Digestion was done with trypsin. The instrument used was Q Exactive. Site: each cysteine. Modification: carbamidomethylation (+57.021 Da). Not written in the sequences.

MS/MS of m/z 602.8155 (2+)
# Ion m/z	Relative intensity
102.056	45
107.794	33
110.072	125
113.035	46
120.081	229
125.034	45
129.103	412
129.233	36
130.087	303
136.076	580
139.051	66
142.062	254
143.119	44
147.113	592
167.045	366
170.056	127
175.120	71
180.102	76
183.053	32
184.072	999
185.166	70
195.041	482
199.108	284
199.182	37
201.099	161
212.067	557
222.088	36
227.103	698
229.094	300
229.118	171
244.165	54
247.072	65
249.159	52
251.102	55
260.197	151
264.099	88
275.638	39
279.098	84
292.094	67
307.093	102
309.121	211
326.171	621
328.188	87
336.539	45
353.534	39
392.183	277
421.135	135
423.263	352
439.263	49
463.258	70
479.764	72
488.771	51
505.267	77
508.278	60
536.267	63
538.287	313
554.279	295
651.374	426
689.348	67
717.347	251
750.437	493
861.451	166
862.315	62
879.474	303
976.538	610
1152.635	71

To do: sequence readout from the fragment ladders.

For precursor m/z 602.8155 and charge 2+: neutral mass 1203.616 Da.

For the y series, read from the C-terminus and start from water plus a proton (19.018):
y1 147.113: +128.095 = K
y2 260.197: +113.084 = L/I
y3 423.263: +163.066 = Y
y4 538.287: +115.024 = D
y5 651.374: +113.087 = L/I
y6 750.437: +99.063 = V
y7 879.474: +129.037 = E
y8 976.538: +97.064 = P
From the end of the y ladder to the whole peptide (MH+): 228.09 = a gap (could be M + P, or N + N, in either order)

From these steps alone: <gap 228.09>PEVLDYLK. Mass does not tell L from I, so L stands for either.

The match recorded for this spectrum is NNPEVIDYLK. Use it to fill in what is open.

The gap of 228.09 is NN, calculated 228.086.
Its calculated mass is 1203.614 Da, and the precursor gives 1203.616.

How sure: very high
Explained peaks: immonium E = 102.056, y1-H2O = 129.103, y1-NH3 = 130.087, immonium Y = 136.076, y1 = 147.113, PE-CO internal = 199.108, a2 = 201.099, b2-NH3 = 212.067, PE internal = 227.103, b2 = 229.094, EV internal = 229.118, DY-CO internal = 251.102, y2 = 260.197, DY internal = 279.098, b3-NH3 = 309.121, PEV internal = 326.171, VID internal = 328.188, IDY internal = 392.183, y3 = 423.263, y8-H2O++ = 479.764, y8++ = 488.771, IDYL internal = 505.267, y4 = 538.287, PEVID internal = 554.279, y5 = 651.374, PEVIDY internal = 717.347, y6 = 750.437, y7 = 879.474, y8 = 976.538